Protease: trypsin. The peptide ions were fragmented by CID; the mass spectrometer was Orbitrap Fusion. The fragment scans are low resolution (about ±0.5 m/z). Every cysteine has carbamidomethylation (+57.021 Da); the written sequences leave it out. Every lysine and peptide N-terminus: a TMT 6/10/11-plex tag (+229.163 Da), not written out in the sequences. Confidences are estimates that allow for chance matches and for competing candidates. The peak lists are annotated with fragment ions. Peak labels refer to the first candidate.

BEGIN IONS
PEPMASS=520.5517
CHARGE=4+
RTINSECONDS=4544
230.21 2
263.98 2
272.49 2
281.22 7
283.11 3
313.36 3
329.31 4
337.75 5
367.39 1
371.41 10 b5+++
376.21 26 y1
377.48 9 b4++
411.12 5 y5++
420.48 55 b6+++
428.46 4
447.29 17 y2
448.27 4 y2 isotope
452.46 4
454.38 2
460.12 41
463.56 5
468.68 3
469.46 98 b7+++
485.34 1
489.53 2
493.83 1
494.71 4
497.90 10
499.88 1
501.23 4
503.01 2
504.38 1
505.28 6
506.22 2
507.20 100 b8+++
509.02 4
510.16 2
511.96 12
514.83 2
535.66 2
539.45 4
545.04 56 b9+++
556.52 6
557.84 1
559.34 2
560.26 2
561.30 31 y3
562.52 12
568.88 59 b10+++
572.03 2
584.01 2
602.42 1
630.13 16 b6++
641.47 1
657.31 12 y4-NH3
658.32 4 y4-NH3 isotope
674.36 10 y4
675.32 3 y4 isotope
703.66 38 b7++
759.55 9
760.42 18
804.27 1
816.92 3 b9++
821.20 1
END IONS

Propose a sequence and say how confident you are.
HEEEKFFLNAK 0.99

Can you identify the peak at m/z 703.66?
m/z: 703.66 | Ion: b7++ | Description: the first 7 residues (HEEEKFF), charge 2+

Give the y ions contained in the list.
y1, y2, y3, y4 and y5.

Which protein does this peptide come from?
Dolichyl-phosphate beta-glucosyltransferase (ALG5, Q9Y673), residues 40 to 50.